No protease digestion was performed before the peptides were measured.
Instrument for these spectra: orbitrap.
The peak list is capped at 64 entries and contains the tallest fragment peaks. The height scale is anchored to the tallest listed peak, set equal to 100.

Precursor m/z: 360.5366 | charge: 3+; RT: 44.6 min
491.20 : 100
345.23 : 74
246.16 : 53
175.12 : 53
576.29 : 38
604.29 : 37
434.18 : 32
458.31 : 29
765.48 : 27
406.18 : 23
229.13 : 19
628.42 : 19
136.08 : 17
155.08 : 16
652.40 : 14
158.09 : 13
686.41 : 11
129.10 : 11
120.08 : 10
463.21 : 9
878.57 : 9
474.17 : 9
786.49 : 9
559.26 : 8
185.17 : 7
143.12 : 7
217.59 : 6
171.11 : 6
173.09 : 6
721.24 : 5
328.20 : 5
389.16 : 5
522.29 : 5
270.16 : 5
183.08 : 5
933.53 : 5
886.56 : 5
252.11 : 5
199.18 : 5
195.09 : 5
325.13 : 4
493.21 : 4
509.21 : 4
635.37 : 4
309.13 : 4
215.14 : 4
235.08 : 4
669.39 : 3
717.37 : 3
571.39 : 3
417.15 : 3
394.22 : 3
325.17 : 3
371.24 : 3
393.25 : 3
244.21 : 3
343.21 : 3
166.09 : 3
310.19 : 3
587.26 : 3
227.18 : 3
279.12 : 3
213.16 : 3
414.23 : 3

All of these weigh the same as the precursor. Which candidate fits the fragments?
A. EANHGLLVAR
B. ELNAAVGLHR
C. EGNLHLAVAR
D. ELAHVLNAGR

A, i.e. EANHGLLVAR.

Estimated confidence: very high, 99%
Explained peaks: 143.12 = int GL-CO, 158.09 = y1-NH3, 171.11 = int GL, 173.09 = a2, 175.12 = y1, 183.08 = b2-H2O, 185.17 = int LV-CO, 195.09 = int HG, 199.18 = int LL-CO, 213.16 = int LV, 217.59 = b4-H2O^2+, 227.18 = int LL, 229.13 = y2-NH3, 246.16 = y2, 252.11 = int NH, 309.13 = int NHG, 328.20 = y3-NH3, 345.23 = y3, 434.18 = b4-H2O, 458.31 = y4, 491.20 = b5-H2O, 509.21 = b5, 571.39 = y5, 604.29 = b6-H2O, 628.42 = y6, 717.37 = b7-H2O, 765.48 = y7, 933.53 = y9-NH3